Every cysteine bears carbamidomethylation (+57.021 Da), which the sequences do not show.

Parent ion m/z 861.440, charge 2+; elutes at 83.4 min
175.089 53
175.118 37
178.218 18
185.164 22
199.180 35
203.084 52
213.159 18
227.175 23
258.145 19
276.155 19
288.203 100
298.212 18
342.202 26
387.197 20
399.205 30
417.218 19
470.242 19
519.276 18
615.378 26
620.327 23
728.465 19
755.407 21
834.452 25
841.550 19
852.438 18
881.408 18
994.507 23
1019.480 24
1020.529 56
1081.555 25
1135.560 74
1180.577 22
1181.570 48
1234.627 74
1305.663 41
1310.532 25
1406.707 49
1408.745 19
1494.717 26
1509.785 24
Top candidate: AMLTAVDWTLTKDEK (prob. 99%)
Molecular formula: C76H124N18O25S; Calculated mass: 1720.8706 Da; Measured neutral mass: 1720.865 Da; Order not fixed by the main ion series: A1-M2, T9-L10, K12-D13, E14-K15
Annotation: 1234.627 = y10 | 1135.560 = y9 | 1020.529 = y8 | 175.089 = a2 | 203.084 = b2 | 1406.707 = y12 | 1305.663 = y11 | 399.205 = b4-H2O | 834.452 = y7 | 620.327 = y5 | 276.155 = y2 | 417.218 = b4 | 258.145 = y2-H2O | 470.242 = b5-H2O | 852.438 = precursor-H2O^2+ | 519.276 = y4

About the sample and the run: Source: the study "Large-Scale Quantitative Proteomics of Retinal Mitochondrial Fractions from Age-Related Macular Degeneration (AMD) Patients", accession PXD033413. Source species: Homo sapiens. The sample: material: retinal pigment epithelium, organelle-enriched fraction; clinical group: no AMD (Minnesota Grading System stage 1). Cleavage enzyme: trypsin. Note that the instrument was Orbitrap Fusion Lumos.